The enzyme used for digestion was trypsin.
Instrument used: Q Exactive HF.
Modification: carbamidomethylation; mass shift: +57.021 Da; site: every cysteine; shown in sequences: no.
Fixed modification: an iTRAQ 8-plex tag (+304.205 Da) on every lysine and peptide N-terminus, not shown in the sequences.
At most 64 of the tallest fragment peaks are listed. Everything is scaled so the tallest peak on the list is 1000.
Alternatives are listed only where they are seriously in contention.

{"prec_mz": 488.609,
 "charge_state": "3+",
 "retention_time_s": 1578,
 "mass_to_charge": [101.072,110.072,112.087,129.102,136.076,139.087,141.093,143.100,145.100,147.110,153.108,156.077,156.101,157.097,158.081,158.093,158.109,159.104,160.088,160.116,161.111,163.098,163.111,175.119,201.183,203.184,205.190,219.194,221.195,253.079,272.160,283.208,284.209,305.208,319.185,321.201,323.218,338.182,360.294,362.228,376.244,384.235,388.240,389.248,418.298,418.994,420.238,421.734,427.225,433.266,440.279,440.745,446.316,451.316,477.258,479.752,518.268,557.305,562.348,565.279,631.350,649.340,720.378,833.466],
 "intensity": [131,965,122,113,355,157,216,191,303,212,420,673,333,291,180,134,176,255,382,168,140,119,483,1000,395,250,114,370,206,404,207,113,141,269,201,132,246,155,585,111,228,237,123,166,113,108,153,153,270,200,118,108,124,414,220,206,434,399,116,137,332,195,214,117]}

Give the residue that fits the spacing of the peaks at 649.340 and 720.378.
Delta = 71.038; match: alanine (A) (residue mass 71.037).

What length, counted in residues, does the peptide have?
Residue count: 10.

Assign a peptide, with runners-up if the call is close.
QTDALISQQR
Match probability: 98%

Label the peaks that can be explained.
101.072 -> Q immonium, 112.087 -> R-NH3 immonium, 158.093 -> y1-NH3, 175.119 -> y1, 433.266 -> b1, 518.268 -> y4, 631.350 -> y5, 649.340 -> b3, 720.378 -> b4, 833.466 -> b5

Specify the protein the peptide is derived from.
Peptidase M3A/M3B catalytic domain-containing protein (C7M84_019277, A0A3R7PE80), residues 24 to 33.

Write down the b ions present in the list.
b1, b3, b4 and b5.

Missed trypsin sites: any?
There are none.

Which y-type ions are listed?
y1, y4 and y5.